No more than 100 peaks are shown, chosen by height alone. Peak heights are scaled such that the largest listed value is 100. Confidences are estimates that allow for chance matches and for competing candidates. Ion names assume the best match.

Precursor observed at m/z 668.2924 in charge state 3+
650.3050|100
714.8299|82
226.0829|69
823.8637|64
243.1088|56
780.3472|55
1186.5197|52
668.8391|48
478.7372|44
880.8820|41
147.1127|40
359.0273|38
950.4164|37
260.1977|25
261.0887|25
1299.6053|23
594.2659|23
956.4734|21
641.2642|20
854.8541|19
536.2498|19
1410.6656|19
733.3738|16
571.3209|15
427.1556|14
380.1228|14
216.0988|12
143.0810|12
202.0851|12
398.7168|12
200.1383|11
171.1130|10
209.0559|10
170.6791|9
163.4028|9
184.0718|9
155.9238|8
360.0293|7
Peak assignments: y1 +K 147.11; y2 +L 260.20; y8 956.47; y8^2+ 478.74; y9^2+ +D 536.25; y10 +D 1186.52; y11 +L 1299.61; y11^2+ 650.31; y12^2+ +E 714.83; y13^2+ +M 780.35; y14^2+ +S 823.86; y15^2+ +N 880.88; b2 +NQ 243.11; b2-17 226.08; b4-17 427.16; int. ME 261.09
Candidate: NQNSMELDDSHDEEVLK
Posterior probability: 99%
PTMs: none; Calculated mass: 2001.8586 Da; Error: -1.6 ppm; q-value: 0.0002; Neutral mass: 2001.855 Da; Order not shown by the fragments: N1-Q2, S10-V15

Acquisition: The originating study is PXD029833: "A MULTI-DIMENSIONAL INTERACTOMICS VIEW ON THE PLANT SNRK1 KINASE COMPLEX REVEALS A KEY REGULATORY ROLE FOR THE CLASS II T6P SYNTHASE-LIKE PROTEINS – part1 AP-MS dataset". Taxonomy: Arabidopsis thaliana. The study maps the protein interaction landscape of the plant SnRK1 kinase complex in Arabidopsis. This part holds affinity purification–mass spectrometry runs of GSrhino-tagged SnRK1 subunits and interactors, expressed in cell cultures or seedlings, with some experiments using DSP cross-linking or digitonin. Peptides were generated by digestion with trypsin.